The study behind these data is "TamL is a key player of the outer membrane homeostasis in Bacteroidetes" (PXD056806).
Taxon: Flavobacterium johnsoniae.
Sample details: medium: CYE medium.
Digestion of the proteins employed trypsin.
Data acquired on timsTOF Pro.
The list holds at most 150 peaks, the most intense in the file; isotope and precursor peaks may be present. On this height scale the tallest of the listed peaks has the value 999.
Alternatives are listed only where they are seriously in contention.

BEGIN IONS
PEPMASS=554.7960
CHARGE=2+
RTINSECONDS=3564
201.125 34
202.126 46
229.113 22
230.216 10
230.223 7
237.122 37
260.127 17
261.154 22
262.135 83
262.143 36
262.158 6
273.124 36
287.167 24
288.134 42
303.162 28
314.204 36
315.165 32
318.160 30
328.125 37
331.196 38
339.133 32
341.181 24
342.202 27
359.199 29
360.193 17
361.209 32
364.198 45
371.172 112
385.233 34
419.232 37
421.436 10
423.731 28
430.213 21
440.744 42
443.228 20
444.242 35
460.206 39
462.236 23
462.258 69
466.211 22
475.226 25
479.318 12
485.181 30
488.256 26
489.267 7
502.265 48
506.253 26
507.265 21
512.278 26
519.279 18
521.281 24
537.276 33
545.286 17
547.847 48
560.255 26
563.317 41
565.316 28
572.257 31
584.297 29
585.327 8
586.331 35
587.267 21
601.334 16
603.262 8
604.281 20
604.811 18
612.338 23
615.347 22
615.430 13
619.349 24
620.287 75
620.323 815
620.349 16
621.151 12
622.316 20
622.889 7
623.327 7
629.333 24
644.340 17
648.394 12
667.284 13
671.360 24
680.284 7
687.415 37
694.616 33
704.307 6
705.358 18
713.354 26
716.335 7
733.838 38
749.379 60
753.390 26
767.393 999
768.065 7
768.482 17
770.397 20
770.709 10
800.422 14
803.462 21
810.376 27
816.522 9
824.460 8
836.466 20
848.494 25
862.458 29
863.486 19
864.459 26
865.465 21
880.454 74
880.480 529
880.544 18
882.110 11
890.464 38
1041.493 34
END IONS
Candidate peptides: {"DILFGTTVDK": "70%", "DLLFGTTVDK": "25%"}
Measured neutral mass: 1107.577 Da
Annotated peaks (first sequence): 201.125: a2+; 260.127: internal-GTT; 262.143: y2+; 314.204: a3+; 342.202: b3+; 361.209: y3+; 419.232: internal-LFGT; 440.744: y8++; 444.242: y4-H2O+; 462.258: y4+; 489.267: b4+; 545.286: y5-H2O+; 620.323: y6+; 629.333: b6-H2O+; 749.379: y7-H2O+; 767.393: y7+; 862.458: y8-H2O+; 880.480: y8+